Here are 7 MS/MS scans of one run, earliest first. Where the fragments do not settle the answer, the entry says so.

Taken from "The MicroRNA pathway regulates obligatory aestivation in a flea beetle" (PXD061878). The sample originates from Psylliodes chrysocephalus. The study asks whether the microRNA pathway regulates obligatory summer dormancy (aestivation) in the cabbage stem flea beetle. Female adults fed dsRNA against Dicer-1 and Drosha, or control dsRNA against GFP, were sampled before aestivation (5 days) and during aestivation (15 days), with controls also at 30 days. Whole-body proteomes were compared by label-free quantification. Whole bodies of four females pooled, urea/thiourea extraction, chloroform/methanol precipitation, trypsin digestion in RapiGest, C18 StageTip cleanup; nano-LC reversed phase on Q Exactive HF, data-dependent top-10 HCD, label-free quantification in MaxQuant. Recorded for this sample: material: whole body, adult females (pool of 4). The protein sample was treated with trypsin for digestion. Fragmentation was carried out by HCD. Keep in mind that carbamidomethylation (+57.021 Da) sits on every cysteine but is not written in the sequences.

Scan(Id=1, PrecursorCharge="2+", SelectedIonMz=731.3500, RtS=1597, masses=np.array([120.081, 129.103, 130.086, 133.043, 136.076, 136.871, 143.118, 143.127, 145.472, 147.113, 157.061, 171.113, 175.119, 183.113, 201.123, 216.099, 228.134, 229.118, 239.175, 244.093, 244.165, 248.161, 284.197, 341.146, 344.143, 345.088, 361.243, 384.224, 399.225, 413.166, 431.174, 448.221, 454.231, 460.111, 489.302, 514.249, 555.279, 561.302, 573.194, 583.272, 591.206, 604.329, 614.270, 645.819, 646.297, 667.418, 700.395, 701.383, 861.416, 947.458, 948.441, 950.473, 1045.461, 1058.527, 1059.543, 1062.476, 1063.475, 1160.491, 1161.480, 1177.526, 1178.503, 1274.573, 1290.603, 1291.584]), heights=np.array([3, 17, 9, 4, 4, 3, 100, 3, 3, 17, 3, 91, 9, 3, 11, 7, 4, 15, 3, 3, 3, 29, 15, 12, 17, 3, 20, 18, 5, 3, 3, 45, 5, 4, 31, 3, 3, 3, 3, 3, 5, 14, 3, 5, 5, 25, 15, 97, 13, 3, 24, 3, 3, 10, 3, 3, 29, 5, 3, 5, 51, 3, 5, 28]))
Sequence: AVLDDSCPN(deam)QLTK
ID confidence: 0.50
Close rivals: AVLDDSCPN(deam)QITK, probability 0.50
The sequence fits with Ile and with Leu.
Fragment ions (first sequence):
147.113: y1
248.161: y2
361.243: y3
489.302: y4
604.329: y5
701.383: y6
861.416: y7
948.441: y8
1063.475: y9
1178.503: y10
1291.584: y11
646.297: y11^2
171.113: b2
284.197: b3
399.225: b4
514.249: b5
129.103: y1-H2O
130.086: y1-NH3
1045.461: y9-H2O
1160.491: y10-H2O
1161.480: y10-NH3
1274.573: y11-NH3
583.272: b6-H2O
143.118: a2
201.123: LD-CO internal
216.099: N(deam)Q-CO internal
229.118: LD internal
244.093: N(deam)Q internal
341.146: PN(deam)Q internal
344.143: LDD internal
431.174: LDDS internal
454.231: PN(deam)QL internal
555.279: PN(deam)QLT internal
133.043: imm. C(cam)

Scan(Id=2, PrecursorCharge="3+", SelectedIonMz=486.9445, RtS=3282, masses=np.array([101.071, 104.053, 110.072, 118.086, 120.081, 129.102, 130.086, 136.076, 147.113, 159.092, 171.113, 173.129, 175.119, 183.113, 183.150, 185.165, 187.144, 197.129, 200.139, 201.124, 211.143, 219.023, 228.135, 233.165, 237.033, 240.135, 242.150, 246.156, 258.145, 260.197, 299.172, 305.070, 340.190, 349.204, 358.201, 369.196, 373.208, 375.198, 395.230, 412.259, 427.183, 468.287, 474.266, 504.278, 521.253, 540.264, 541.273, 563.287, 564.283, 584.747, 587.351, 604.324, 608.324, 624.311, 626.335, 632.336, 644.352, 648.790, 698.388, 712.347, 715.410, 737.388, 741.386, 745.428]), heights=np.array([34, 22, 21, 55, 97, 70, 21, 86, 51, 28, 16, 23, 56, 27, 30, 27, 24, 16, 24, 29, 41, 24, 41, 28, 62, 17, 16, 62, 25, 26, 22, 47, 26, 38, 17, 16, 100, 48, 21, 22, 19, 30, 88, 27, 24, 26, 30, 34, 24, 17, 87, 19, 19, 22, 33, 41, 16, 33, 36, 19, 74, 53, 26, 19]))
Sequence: QVAIMTVQLVEAR at M+1
ID confidence: 0.99
Molecular formula: C63H112N18O19S; Explained intensity: 31%; Source protein: Myosin heavy chain, non-muscle (PSYICH_LOCUS2261, A0A9P0CKH4); Location: 1374-1386
Fragment ions:
175.119: y1
246.156: y2
375.198: y3
474.266: y4
587.351: y5
715.410: y6
228.135: b2
299.172: b3
412.259: b4
698.388: y6-NH3
349.204: y6-H2O^2
395.230: b4-NH3
626.335: b6-H2O
101.071: a1
200.139: a2
104.053: imm. M

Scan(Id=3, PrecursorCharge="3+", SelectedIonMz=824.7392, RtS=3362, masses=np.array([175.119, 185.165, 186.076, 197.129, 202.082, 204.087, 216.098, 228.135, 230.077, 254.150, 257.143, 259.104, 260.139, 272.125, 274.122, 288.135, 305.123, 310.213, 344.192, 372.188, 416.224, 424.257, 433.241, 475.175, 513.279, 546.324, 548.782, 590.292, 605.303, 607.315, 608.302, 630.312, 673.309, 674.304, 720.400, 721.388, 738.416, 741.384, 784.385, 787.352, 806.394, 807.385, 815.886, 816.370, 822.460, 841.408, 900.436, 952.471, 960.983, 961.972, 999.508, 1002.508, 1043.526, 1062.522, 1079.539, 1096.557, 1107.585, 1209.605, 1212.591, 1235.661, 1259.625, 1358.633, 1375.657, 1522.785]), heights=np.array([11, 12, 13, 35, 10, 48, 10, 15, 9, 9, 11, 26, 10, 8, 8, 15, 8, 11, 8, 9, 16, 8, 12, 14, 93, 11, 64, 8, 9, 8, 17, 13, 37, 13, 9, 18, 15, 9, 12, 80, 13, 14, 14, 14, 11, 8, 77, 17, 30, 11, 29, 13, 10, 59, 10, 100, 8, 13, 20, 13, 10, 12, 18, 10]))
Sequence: SNGLGPVISGNTDYPVINCPPGSR at M+1
ID confidence: 0.99
Molecular formula: C105H167N31O36S; Explained intensity: 62%; Source protein: PurE domain-containing protein (PSYICH_LOCUS7516, A0A9P0GA29); Location: 336-359
Fragment ions:
175.119: y1
416.224: y4
513.279: y5
257.143: y5^2
673.309: y6
787.352: y7
900.436: y8
999.508: y9
1096.557: y10
548.782: y10^2
1259.625: y11
630.312: y11^2
202.082: b2
259.104: b3
372.188: b4
738.416: b8
1212.591: b13
1375.657: b14
607.315: b7-H2O
608.302: b7-NH3
720.400: b8-H2O
721.388: b8-NH3
1358.633: b14-NH3
344.192: a4
197.129: PV internal
216.098: NT internal
228.135: IN internal
254.150: GPV internal
310.213: PVI internal
424.257: PVIN internal

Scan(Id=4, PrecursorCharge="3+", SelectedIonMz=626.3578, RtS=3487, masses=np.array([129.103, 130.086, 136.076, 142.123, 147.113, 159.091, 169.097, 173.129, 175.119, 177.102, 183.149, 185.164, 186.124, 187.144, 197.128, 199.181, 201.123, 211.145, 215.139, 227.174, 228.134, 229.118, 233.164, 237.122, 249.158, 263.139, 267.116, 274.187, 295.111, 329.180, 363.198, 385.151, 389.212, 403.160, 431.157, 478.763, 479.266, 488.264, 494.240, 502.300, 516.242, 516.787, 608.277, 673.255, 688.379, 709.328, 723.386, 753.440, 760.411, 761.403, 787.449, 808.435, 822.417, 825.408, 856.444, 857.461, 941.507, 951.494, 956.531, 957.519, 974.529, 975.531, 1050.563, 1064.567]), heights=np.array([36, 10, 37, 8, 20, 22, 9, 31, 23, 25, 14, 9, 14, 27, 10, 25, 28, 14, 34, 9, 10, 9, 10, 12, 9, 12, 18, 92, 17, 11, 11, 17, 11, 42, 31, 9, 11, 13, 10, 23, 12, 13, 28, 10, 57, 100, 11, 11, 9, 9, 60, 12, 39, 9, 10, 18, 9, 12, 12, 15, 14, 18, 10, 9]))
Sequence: ITGKPLYNSIVWLDVR at M+3
ID confidence: 0.95
Molecular formula: C88H140N22O23; Explained intensity: 36%; Source protein: Probable glycerol kinase (PSYICH_LOCUS7912, A0A9P0CYW9); Location: 95-110
Fragment ions:
175.119: y1
274.187: y2
389.212: y3
502.300: y4
688.379: y5
787.449: y6
215.139: b2
249.158: b5^2
974.529: b9
197.128: b2-H2O
956.531: b9-H2O
478.763: b9-H2O^2
187.144: a2
136.076: imm. Y
159.091: imm. W
479.266: b9-H2O^2 isotope
975.531: b9 isotope

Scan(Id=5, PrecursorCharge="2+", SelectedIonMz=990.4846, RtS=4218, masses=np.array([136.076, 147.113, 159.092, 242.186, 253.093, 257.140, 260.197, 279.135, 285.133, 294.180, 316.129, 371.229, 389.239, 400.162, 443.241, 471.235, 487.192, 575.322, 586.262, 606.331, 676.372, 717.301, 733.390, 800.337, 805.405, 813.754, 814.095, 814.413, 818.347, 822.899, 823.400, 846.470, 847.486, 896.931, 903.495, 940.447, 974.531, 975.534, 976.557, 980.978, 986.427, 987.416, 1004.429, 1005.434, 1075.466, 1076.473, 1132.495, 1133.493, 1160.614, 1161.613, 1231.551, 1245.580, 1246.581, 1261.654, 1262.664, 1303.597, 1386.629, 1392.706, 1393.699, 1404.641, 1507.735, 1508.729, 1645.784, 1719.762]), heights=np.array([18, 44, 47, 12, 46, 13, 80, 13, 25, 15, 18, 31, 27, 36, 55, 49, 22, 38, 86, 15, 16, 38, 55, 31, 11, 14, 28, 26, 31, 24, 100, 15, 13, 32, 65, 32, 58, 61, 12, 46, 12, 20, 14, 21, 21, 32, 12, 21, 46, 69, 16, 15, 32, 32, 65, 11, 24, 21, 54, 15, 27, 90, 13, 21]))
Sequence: VSFHDMTWAGLGTWELK at M+2
ID confidence: 0.99
Molecular formula: C92H132N22O25S; Explained intensity: 83%; Source protein: Uncharacterized protein (PSYICH_LOCUS2965, A0A9P0G904); Location: 71-87
Fragment ions:
147.113: y1
260.197: y2
389.239: y3
575.322: y4
676.372: y5
733.390: y6
846.470: y7
903.495: y8
974.531: y9
1160.614: y10
1261.654: y11
1392.706: y12
1507.735: y13
822.899: y14^2
471.235: b4
586.262: b5
717.301: b6
818.347: b7
1004.429: b8
1075.466: b9
1132.495: b10
1245.580: b11
242.186: y2-H2O
371.229: y3-H2O
443.241: y8-H2O^2
800.337: b7-H2O
986.427: b8-H2O
980.978: p-NH3^2
253.093: HD internal
257.140: FH-CO internal
285.133: FH internal
316.129: WE internal
400.162: FHD internal
487.192: SFHD internal
159.092: imm. W
823.400: y14^2 isotope
975.534: y9 isotope
1005.434: b8 isotope
1076.473: b9 isotope
1133.493: b10 isotope
1161.613: y10 isotope
1246.581: b11 isotope
1262.664: y11 isotope
1393.699: y12 isotope
1508.729: y13 isotope

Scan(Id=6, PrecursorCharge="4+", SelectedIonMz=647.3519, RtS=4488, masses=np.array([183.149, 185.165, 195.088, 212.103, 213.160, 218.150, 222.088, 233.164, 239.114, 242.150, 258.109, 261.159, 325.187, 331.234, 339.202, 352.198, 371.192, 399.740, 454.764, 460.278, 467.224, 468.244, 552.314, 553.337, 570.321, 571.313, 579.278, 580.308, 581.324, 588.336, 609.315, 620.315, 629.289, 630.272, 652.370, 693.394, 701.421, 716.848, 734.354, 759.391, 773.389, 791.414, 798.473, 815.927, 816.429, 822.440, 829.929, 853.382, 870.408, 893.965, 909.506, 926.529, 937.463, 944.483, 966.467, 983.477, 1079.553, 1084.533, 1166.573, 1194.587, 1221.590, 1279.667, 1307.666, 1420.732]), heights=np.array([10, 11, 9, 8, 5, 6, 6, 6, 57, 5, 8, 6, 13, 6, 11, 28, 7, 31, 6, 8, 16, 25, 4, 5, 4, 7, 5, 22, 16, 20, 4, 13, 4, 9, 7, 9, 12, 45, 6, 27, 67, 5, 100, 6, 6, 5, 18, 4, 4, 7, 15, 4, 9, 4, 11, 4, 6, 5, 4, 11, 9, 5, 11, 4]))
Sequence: THIDILEDFHPNLLQPLQEIAK at M+2
ID confidence: 0.99
Molecular formula: C118H186N30O35; Explained intensity: 73%; Source protein: Uridine 5'-monophosphate synthase (PSYICH_LOCUS11791, A0A9P0GGE8); Location: 274-295
Fragment ions:
218.150: y2
331.234: y3
460.278: y4
588.336: y5
701.421: y6
798.473: y7
399.740: y7^2
926.529: y8
239.114: b2
352.198: b3
467.224: b4
580.308: b5
693.394: b6
822.440: b7
937.463: b8
1084.533: b9
1221.590: b10
716.848: b12^2
773.389: b13^2
829.929: b14^2
893.965: b15^2
570.321: y5-H2O
571.313: y5-NH3
909.506: y8-NH3
454.764: y8-H2O^2
552.314: a5
212.103: PN internal
242.150: LQ internal
258.109: QE internal
325.187: PNL internal
339.202: LQP internal
371.192: LQE internal
468.244: PLQE internal
652.370: PLQEIA internal

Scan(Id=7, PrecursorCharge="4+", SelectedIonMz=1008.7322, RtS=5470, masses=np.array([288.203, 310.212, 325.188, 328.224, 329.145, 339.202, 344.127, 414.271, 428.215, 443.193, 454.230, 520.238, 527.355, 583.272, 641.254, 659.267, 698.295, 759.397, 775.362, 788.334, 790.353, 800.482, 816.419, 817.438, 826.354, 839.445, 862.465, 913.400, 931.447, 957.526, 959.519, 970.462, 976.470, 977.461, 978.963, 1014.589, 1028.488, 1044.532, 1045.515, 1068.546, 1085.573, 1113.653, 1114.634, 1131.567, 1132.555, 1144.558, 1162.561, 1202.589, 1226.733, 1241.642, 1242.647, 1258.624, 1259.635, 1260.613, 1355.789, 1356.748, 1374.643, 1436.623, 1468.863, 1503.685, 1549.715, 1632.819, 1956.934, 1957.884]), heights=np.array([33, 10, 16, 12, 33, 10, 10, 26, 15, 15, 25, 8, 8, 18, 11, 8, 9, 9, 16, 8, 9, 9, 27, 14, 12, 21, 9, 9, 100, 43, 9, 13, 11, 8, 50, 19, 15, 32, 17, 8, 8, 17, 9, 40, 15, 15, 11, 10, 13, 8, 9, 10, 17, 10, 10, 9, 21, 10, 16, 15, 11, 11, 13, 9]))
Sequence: LLTLSSDMDSVCNIVNDVVPNLEENGASIN(deam)GNELDLR at M+1
ID confidence: 0.90
Molecular formula: C167H276N46O65S2; Explained intensity: 44%; Source protein: K Homology domain-containing protein (PSYICH_LOCUS11688, A0A9P0GCQ7); Location: 73-109
Fragment ions:
288.203: y2
759.397: y6
816.419: y7
931.447: y8
1044.532: y9
1131.567: y10
1202.589: y11
1259.635: y12
328.224: b3
976.470: b9
1162.561: b11
1436.623: b13
1549.715: b14
1068.546: y20-H2O^2
310.212: b3-H2O
1144.558: b11-H2O
325.188: PNL internal
329.145: VND internal
428.215: VNDV internal
454.230: PNLE internal
583.272: PNLEE internal